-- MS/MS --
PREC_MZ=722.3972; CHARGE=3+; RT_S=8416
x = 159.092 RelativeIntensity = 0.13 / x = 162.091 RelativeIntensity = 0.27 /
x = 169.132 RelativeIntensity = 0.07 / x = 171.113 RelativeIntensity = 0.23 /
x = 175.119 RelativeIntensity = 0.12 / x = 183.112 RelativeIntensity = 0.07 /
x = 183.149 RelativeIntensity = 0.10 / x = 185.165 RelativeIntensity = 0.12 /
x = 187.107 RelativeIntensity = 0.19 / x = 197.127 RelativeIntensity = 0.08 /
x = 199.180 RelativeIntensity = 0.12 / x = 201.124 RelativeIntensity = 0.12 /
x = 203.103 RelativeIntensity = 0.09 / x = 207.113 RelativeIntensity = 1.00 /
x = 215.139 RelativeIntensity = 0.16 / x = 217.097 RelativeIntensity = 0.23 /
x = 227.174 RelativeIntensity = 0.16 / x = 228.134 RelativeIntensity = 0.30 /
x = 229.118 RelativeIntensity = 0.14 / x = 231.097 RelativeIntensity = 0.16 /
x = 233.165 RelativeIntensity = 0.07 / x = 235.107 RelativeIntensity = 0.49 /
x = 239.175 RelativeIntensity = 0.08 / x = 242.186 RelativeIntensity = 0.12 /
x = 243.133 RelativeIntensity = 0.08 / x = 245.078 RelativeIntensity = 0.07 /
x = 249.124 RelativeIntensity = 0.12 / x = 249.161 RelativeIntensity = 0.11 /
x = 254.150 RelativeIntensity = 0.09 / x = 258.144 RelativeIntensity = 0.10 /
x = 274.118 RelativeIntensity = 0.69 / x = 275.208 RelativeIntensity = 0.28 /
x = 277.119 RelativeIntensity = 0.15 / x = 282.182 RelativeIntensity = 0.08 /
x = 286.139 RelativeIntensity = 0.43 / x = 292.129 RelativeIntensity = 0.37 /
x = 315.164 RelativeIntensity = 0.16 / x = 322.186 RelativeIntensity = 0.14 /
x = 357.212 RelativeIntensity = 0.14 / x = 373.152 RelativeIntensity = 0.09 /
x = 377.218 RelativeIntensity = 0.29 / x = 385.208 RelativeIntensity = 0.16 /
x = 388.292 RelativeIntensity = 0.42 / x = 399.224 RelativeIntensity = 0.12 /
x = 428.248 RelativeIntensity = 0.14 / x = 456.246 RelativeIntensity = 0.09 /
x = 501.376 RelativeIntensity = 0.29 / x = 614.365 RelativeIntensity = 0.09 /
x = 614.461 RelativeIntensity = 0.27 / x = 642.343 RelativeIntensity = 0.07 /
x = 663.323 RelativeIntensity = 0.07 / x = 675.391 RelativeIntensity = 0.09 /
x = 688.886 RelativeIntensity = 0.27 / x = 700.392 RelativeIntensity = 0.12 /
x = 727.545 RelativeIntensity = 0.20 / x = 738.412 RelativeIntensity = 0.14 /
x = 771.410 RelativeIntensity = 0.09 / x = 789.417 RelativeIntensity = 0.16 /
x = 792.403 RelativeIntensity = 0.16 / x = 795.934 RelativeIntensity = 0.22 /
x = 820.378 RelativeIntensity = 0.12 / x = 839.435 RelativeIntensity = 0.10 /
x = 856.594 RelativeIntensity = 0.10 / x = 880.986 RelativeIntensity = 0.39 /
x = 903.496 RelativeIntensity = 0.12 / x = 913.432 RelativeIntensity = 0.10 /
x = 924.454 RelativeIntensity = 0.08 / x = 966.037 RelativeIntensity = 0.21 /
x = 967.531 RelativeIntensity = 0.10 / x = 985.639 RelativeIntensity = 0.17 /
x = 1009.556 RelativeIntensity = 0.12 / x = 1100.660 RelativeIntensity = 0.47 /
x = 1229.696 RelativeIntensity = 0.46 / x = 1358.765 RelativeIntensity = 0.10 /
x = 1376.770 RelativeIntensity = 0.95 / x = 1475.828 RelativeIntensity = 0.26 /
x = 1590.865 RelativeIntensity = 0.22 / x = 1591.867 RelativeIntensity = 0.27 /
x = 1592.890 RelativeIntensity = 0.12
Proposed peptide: FSGLGLDVFEDEEILILKK (high, 99%)
Modified residues: none
Elemental formula: C101H161N21O31
Monoisotopic mass: 2164.1667 Da
Precursor error: +1.4 ppm
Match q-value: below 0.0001
Protein match: D-lactate dehydrogenase (ldhA, O66939)
Organism: Aquifex aeolicus
Residues the ladder does not order: G5-L6
Assignments: int(GL) = 171.113, int(IL-CO) = 199.180, int(LD-CO) = 201.124, a2 = 207.113, int(EI-CO) = 215.139, b2-H2O = 217.097, int(IL) = 227.174, int(GLG) = 228.134, int(LD) = 229.118, b2 = 235.107, int(LK) = 242.186, int(EI) = 243.133, int(ED) = 245.078, int(FE-CO) = 249.124, int(SGL) = 258.144, b3-H2O = 274.118, y2 = 275.208, int(FE) = 277.119, int(GLD) = 286.139, b3 = 292.129, int(SGLG) = 315.164, int(GLDV) = 385.208, y3 = 388.292, int(LGLD) = 399.224, y4 = 501.376, y5 = 614.461, y11++ = 688.886, y6 = 727.545, y12++ = 738.412, b8-H2O = 771.410, b8 = 789.417, y13++ = 795.934, y7 = 856.594, y15++ = 880.986, y17++ = 966.037, y8 = 985.639, y18++ = 1009.556, y9 = 1100.660, y10 = 1229.696, y11-H2O = 1358.765, y11 = 1376.770, y12 = 1475.828, y13 = 1590.865, y13 M+1 = 1591.867

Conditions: Species: Aquifex aeolicus. Experimental condition: strain: VF5; material: cells; medium: SME mineral medium with H2/CO2 and thiosulfate; time: late exponential phase; extract: soluble fraction. The protein sample was treated with trypsin for digestion. Acquisition details: instrument Q Exactive, fragmentation HCD.